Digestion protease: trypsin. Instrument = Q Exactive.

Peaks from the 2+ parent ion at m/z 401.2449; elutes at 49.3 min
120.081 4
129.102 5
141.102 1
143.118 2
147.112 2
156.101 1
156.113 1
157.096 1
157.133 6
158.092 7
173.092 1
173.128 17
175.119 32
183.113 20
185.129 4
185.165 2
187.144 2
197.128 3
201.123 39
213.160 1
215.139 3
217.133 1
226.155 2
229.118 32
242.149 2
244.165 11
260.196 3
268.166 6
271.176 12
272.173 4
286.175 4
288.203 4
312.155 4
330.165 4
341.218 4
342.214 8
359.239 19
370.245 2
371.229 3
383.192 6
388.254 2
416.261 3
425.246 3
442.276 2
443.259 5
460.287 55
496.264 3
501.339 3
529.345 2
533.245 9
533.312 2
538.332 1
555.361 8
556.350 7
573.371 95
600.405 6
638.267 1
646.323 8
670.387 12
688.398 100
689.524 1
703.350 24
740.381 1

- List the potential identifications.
  IDLTALR (firm)

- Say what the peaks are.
  157.13 -> internal AL-CO, 158.09 -> y(1)-NH3, 173.09 -> internal TA, 175.12 -> y(1), 185.13 -> internal AL, 187.14 -> internal LT-CO, 197.13 -> internal LT-H2O, 201.12 -> a(2), 215.14 -> internal LT, 229.12 -> b(2), 268.17 -> internal LTA-H2O, 271.18 -> y(2)-NH3, 286.18 -> internal LTA, 288.20 -> y(2), 312.16 -> internal DLT-H2O, 330.17 -> internal DLT, 359.24 -> y(3), 442.28 -> y(4)-H2O, 460.29 -> y(4), 555.36 -> y(5)-H2O, 556.35 -> y(5)-NH3, 573.37 -> y(5), 670.39 -> y(6)-H2O, 688.40 -> y(6)

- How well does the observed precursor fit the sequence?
  By calculation the m/z is 401.2451, which means an error of -0.4 ppm.

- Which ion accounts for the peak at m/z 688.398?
  The peak at m/z 688.398 is the ion y(6), which here means the last 6 residues (DLTALR), charge 1+.